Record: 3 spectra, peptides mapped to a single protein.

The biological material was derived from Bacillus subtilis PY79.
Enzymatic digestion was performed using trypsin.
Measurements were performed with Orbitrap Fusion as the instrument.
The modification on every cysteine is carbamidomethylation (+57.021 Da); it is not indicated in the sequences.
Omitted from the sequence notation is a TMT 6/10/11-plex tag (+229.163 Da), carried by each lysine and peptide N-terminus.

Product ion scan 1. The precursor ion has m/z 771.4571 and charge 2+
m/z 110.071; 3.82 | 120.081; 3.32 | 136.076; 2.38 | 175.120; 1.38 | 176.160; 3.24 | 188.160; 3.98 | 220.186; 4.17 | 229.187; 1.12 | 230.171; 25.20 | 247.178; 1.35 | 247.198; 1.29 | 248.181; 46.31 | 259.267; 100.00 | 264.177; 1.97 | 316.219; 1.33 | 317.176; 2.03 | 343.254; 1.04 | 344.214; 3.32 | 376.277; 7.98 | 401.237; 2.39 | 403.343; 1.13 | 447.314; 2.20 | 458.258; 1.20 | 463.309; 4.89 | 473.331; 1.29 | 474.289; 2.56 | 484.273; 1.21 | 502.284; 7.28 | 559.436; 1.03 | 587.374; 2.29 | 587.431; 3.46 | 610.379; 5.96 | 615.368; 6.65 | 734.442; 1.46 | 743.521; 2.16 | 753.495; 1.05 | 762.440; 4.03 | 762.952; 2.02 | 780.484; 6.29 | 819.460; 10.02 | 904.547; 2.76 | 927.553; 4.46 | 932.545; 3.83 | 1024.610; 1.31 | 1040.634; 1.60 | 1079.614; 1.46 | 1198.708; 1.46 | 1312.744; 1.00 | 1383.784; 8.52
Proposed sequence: NGTLFGIFSK (prob. 99%)
Labelled peaks: 120.081 [imm(F)]; 230.171 [cleaved tag]; 316.219 [a1]; 344.214 [b1]; 376.277 [y1]; 401.237 [b2]; 463.309 [y2]; 474.289 [a3]; 484.273 [b3-H2O]; 502.284 [b3]; 587.374 [a4]; 610.379 [y3]; 615.368 [b4]; 734.442 [a5]; 762.440 [b5]; 762.952 [precursor-NH3^2+]; 780.484 [y5]; 819.460 [b6]; 904.547 [a7]; 927.553 [y6]; 932.545 [b7]; 1040.634 [y7]; 1079.614 [b8]; 1198.708 [y9]

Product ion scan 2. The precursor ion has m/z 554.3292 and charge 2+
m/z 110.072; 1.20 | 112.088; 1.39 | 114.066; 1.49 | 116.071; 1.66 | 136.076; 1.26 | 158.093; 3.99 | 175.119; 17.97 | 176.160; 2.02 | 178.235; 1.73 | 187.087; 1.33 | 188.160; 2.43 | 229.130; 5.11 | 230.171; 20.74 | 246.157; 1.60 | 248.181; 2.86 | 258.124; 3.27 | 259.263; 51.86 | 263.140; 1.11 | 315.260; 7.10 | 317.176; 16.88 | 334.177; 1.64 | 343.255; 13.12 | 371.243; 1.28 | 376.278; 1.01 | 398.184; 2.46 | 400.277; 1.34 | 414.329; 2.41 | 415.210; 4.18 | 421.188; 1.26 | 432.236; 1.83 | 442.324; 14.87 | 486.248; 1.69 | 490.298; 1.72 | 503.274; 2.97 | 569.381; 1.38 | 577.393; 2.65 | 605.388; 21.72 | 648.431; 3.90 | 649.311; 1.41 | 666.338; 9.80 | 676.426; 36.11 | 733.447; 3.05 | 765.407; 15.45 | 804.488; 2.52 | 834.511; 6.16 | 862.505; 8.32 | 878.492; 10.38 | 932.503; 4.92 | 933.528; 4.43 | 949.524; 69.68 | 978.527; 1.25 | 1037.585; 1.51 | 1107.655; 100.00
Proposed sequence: LVYAWAR (prob. 99%)
Labelled peaks: 112.088 [imm(R-NH3)]; 136.076 [imm(Y)]; 158.093 [y1-NH3]; 175.119 [y1]; 229.130 [y2-NH3]; 230.171 [cleaved tag]; 246.157 [y2]; 315.260 [a1]; 334.177 [internal VYA]; 343.255 [b1]; 414.329 [a2]; 415.210 [y3-NH3]; 421.188 [internal YAW]; 432.236 [y3]; 442.324 [b2]; 486.248 [y4-NH3]; 503.274 [y4]; 577.393 [a3]; 605.388 [b3]; 648.431 [a4]; 649.311 [y5-NH3]; 666.338 [y5]; 676.426 [b4]; 765.407 [y6]; 834.511 [a5]; 862.505 [b5]; 1107.655 [precursor]

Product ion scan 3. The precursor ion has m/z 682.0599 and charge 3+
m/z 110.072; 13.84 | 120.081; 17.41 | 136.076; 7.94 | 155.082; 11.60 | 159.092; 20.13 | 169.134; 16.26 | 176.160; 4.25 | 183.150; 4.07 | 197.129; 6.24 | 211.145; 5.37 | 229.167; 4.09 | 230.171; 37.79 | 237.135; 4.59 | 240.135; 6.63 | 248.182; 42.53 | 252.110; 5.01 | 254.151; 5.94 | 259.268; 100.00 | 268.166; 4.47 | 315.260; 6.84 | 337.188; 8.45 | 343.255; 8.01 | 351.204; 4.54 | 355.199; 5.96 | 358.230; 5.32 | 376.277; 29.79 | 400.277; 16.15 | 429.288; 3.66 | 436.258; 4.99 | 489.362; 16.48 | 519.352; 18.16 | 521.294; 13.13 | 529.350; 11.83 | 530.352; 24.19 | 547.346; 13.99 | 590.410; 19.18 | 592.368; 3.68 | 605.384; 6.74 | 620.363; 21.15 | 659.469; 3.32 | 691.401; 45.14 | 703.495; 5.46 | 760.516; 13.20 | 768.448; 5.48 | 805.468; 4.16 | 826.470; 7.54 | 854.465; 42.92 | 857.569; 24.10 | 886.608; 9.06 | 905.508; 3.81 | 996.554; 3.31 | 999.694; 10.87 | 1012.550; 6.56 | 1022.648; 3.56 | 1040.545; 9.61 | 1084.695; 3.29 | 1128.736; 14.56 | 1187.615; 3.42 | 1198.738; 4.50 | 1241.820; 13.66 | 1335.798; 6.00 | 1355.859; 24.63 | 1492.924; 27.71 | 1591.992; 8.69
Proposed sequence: QYVAYWFPGLTIK (prob. 99%)
Labelled peaks: 120.081 [imm(F)]; 136.076 [imm(Y)]; 159.092 [imm(W)]; 230.171 [cleaved tag]; 268.166 [internal PGL]; 358.230 [b1]; 376.277 [y1]; 429.288 [y6^2+]; 489.362 [y2]; 521.294 [b2]; 590.410 [y3]; 592.368 [a3]; 620.363 [b3]; 691.401 [b4]; 703.495 [y4]; 760.516 [y5]; 826.470 [a5]; 854.465 [b5]; 857.569 [y6]; 1012.550 [a6]; 1040.545 [b6]; 1187.615 [b7]

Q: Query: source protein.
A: Aspartate-proton symporter (yveA, O07002).

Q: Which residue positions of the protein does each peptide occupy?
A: QYVAYWFPGLTIK (112-124), LVYAWAR (316-322), NGTLFGIFSK (323-332).

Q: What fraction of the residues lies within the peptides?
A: 30 out of 520 residues (6%).